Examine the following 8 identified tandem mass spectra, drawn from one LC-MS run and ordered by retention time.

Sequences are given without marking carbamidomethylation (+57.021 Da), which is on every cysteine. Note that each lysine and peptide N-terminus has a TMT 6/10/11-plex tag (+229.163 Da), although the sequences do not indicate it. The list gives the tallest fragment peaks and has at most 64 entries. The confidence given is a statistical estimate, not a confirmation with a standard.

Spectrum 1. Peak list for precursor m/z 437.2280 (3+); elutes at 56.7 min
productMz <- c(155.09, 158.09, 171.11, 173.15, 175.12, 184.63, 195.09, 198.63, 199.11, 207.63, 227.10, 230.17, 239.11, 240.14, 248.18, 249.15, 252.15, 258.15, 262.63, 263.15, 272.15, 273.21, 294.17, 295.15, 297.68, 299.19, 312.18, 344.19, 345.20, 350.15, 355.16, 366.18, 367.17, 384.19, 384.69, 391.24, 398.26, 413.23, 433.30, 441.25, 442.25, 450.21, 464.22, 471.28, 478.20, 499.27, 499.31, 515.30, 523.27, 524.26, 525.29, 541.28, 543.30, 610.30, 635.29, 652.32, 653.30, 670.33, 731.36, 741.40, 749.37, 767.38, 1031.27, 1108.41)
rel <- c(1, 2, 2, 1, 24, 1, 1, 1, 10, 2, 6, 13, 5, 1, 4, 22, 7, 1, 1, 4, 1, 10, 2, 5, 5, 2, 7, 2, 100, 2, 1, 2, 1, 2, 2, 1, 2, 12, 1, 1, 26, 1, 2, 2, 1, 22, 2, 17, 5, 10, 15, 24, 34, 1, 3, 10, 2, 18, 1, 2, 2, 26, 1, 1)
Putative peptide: DPTPEQTHR
Estimated confidence: 99%
Error: -0.3 ppm
Neutral mass: 1308.662 Da
Interpreted peaks: 175.12 -> y1; 312.18 -> y2; 413.23 -> y3; 541.28 -> y4; 670.33 -> y5; 767.38 -> y6; 384.19 -> y6^2; 345.20 -> b1; 442.25 -> b2; 543.30 -> b3; 158.09 -> y1-NH3; 294.17 -> y2-H2O; 295.15 -> y2-NH3; 523.27 -> y4-H2O; 524.26 -> y4-NH3; 262.63 -> y4-NH3^2; 652.32 -> y5-H2O; 653.30 -> y5-NH3; 749.37 -> y6-H2O; 525.29 -> b3-H2O; 515.30 -> a3; 171.11 -> int. PT-CO; 199.11 -> int. PT; 227.10 -> int. PE; 239.11 -> int. TH; 355.16 -> int. PEQ; 367.17 -> int. QTH; 230.17 -> cleaved tag

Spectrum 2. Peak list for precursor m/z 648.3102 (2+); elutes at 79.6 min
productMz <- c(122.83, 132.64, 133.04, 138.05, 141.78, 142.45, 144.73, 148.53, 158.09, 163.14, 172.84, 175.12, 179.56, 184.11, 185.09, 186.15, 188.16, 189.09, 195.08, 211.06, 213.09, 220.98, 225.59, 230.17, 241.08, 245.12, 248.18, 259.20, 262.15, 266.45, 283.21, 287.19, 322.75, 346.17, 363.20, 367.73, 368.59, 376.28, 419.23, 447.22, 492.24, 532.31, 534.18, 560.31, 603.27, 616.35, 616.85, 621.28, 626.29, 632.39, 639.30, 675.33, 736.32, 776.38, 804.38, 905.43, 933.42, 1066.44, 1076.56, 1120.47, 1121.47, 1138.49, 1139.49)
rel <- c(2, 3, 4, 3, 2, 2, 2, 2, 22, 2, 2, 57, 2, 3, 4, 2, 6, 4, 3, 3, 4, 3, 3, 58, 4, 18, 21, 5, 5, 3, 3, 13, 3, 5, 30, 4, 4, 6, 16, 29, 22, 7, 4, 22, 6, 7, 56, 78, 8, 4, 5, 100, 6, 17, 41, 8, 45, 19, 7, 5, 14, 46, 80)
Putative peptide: GCLDEETSR
Estimated confidence: 99%
Error: +2.5 ppm
Neutral mass: 1294.606 Da
Interpreted peaks: 175.12 -> y1; 262.15 -> y2; 363.20 -> y3; 492.24 -> y4; 621.28 -> y5; 736.32 -> y6; 287.19 -> b1; 447.22 -> b2; 560.31 -> b3; 675.33 -> b4; 804.38 -> b5; 933.42 -> b6; 158.09 -> y1-NH3; 245.12 -> y2-NH3; 346.17 -> y3-NH3; 603.27 -> y5-H2O; 259.20 -> a1; 419.23 -> a2; 532.31 -> a3; 776.38 -> a5; 905.43 -> a6; 639.30 -> parent-H2O^2; 189.09 -> int. TS; 133.04 -> C(cam) immonium; 230.17 -> cleaved tag

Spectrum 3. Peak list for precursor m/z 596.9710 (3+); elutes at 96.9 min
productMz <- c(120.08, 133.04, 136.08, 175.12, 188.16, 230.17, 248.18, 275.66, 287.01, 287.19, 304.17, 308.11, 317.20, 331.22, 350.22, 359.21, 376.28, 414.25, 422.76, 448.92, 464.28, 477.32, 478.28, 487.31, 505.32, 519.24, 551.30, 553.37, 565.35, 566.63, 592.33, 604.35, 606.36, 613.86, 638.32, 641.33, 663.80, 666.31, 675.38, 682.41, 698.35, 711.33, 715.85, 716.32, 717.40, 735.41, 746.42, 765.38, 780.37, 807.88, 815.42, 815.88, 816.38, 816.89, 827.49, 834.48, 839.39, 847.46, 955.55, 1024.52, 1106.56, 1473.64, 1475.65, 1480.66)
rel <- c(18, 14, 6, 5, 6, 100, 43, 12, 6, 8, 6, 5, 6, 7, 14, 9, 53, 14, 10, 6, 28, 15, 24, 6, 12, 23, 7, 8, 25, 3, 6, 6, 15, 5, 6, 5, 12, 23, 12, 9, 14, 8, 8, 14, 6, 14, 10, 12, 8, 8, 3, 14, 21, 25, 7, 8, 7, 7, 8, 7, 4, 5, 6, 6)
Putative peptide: ECFVCTACRK
Estimated confidence: 99%
Error: +1.4 ppm
Neutral mass: 1787.891 Da
Interpreted peaks: 376.28 -> y1; 1024.52 -> y6; 715.85 -> y9^2; 359.21 -> b1; 519.24 -> b2; 666.31 -> b3; 765.38 -> b4; 675.38 -> y3-NH3; 746.42 -> y4-NH3; 847.46 -> y5-NH3; 1106.56 -> y7-NH3; 331.22 -> a1; 638.32 -> a3; 120.08 -> F immonium; 133.04 -> C(cam) immonium; 230.17 -> cleaved tag

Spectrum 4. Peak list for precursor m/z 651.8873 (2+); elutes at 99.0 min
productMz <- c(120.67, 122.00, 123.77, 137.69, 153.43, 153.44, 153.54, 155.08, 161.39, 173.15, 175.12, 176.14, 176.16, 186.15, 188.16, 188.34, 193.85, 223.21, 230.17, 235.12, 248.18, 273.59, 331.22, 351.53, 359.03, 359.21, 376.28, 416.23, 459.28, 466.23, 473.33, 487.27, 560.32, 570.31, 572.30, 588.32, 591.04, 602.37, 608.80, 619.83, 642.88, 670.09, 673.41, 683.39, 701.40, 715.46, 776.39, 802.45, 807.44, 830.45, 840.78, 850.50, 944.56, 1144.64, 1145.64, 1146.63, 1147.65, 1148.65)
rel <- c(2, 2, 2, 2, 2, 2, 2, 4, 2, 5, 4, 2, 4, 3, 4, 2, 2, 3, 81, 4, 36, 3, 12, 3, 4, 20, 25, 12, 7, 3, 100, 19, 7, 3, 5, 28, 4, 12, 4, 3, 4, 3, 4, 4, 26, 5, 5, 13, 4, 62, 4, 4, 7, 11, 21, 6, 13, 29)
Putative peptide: EGATLEPK
Estimated confidence: 99%
Error: +0.3 ppm
Neutral mass: 1301.760 Da
Interpreted peaks: 376.28 -> y1; 473.33 -> y2; 602.37 -> y3; 715.46 -> y4; 944.56 -> y7; 359.21 -> b1; 416.23 -> b2; 487.27 -> b3; 588.32 -> b4; 701.40 -> b5; 830.45 -> b6; 570.31 -> b4-H2O; 683.39 -> b5-H2O; 331.22 -> a1; 459.28 -> a3; 560.32 -> a4; 673.41 -> a5; 802.45 -> a6; 642.88 -> parent-H2O^2; 230.17 -> cleaved tag

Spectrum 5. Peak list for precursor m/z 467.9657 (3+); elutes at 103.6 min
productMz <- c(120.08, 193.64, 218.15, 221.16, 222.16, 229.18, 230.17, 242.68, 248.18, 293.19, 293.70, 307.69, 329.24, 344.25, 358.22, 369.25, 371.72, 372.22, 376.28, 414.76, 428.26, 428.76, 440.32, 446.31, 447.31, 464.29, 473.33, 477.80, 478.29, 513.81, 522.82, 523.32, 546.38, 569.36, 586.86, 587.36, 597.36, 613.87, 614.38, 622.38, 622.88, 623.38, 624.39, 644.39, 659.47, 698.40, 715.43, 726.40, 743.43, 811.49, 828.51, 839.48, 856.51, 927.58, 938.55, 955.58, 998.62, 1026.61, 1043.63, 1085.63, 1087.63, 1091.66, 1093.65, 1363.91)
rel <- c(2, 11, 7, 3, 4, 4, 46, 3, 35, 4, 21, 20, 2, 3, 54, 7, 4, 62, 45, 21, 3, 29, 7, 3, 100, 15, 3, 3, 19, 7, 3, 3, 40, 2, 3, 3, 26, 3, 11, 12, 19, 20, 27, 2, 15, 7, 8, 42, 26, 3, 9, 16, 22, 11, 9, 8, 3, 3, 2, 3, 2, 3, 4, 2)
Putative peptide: RVEELVAK
Estimated confidence: 99%
Error: -0.3 ppm
Neutral mass: 1400.875 Da
Interpreted peaks: 376.28 -> y1; 447.31 -> y2; 546.38 -> y3; 659.47 -> y4; 193.64 -> b1^2; 614.38 -> b3; 307.69 -> b3^2; 743.43 -> b4; 372.22 -> b4^2; 856.51 -> b5; 428.76 -> b5^2; 955.58 -> b6; 478.29 -> b6^2; 1026.61 -> b7; 513.81 -> b7^2; 998.62 -> y7-H2O; 597.36 -> b3-NH3; 726.40 -> b4-NH3; 839.48 -> b5-NH3; 938.55 -> b6-NH3; 715.43 -> a4; 828.51 -> a5; 927.58 -> a6; 230.17 -> cleaved tag

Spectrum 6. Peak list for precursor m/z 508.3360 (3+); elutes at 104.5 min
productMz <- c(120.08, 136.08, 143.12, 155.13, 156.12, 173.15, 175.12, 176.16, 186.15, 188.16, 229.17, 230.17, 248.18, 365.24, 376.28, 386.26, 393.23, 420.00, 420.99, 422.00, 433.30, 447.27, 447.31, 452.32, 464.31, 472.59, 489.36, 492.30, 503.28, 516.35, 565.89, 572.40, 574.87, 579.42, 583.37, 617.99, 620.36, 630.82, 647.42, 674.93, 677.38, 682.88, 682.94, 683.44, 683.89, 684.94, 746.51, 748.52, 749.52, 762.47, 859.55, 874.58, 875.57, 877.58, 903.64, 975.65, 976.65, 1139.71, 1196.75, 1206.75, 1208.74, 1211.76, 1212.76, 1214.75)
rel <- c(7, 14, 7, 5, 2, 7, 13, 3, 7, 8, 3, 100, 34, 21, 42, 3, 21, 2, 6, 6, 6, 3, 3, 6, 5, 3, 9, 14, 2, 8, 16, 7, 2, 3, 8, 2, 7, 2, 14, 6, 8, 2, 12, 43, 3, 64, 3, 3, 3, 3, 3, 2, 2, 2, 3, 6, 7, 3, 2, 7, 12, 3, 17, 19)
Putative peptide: YVQGLKK
Estimated confidence: 95%
Error: +0.7 ppm
Neutral mass: 1521.986 Da
Interpreted peaks: 376.28 -> y1; 903.64 -> y4; 452.32 -> y4^2; 516.35 -> y5^2; 565.89 -> y6^2; 393.23 -> b1; 492.30 -> b2; 620.36 -> b3; 677.38 -> b4; 365.24 -> a1; 464.31 -> a2; 136.08 -> Y immonium; 230.17 -> cleaved tag

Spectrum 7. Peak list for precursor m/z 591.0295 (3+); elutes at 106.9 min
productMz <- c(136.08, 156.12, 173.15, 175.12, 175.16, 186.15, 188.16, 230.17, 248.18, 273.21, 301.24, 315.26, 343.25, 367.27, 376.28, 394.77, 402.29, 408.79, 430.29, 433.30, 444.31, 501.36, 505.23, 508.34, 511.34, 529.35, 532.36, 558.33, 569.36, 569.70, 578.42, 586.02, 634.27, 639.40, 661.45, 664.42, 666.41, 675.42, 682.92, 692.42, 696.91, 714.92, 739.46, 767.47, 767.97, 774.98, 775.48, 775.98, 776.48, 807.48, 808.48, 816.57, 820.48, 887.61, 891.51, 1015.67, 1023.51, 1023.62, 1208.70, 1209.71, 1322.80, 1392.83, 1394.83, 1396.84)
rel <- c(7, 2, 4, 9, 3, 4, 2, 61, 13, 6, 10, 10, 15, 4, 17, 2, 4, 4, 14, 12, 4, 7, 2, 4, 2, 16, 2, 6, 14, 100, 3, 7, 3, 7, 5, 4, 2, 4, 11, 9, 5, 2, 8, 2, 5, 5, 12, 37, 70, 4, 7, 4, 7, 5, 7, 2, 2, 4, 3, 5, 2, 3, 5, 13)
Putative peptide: LSVYQAM[+15.9949]KK
Estimated confidence: 99%
Error: -0.9 ppm
Neutral mass: 1770.067 Da
Interpreted peaks: 376.28 -> y1; 367.27 -> y2^2; 714.92 -> y8^2; 343.25 -> b1; 430.29 -> b2; 529.35 -> b3; 692.42 -> b4; 820.48 -> b5; 891.51 -> b6; 816.57 -> y3-CH4SO; 887.61 -> y4-CH4SO; 682.92 -> y8-CH4SO^2; 511.34 -> b3-H2O; 315.26 -> a1; 402.29 -> a2; 501.36 -> a3; 664.42 -> a4; 569.70 -> parent-CH4SO^3; 136.08 -> Y immonium; 230.17 -> cleaved tag

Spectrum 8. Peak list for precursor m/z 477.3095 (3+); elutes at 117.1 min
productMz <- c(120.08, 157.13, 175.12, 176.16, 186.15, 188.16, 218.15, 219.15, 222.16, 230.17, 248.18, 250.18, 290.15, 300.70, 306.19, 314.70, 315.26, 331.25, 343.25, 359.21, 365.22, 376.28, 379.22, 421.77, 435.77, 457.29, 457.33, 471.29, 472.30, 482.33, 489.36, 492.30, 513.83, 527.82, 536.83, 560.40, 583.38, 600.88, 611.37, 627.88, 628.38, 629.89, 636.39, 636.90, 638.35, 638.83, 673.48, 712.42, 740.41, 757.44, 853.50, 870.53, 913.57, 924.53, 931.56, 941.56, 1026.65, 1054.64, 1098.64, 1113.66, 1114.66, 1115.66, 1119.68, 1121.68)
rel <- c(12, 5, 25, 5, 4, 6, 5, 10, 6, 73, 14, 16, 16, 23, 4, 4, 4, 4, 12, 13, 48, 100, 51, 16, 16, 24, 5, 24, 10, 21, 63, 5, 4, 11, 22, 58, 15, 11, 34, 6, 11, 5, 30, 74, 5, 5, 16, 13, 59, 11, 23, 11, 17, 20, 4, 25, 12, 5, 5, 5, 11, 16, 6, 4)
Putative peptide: LREELAIK
Estimated confidence: 99%
Error: -0.2 ppm
Neutral mass: 1428.907 Da
Interpreted peaks: 376.28 -> y1; 489.36 -> y2; 560.40 -> y3; 673.48 -> y4; 931.56 -> y6; 343.25 -> b1; 250.18 -> b2^2; 314.70 -> b3^2; 757.44 -> b4; 379.22 -> b4^2; 870.53 -> b5; 435.77 -> b5^2; 941.56 -> b6; 471.29 -> b6^2; 1054.64 -> b7; 527.82 -> b7^2; 482.33 -> b2-NH3; 611.37 -> b3-NH3; 306.19 -> b3-NH3^2; 740.41 -> b4-NH3; 853.50 -> b5-NH3; 924.53 -> b6-NH3; 315.26 -> a1; 913.57 -> a6; 1026.65 -> a7; 230.17 -> cleaved tag

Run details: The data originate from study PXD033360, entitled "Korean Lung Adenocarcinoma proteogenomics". Biological source: Homo sapiens. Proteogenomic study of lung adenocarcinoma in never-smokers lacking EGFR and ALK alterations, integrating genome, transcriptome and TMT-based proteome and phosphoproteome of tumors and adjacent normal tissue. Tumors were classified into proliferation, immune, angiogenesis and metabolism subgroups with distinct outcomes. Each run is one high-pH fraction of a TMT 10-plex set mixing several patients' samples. Enzymatic digestion was performed using trypsin. Instrument: Q Exactive, HCD.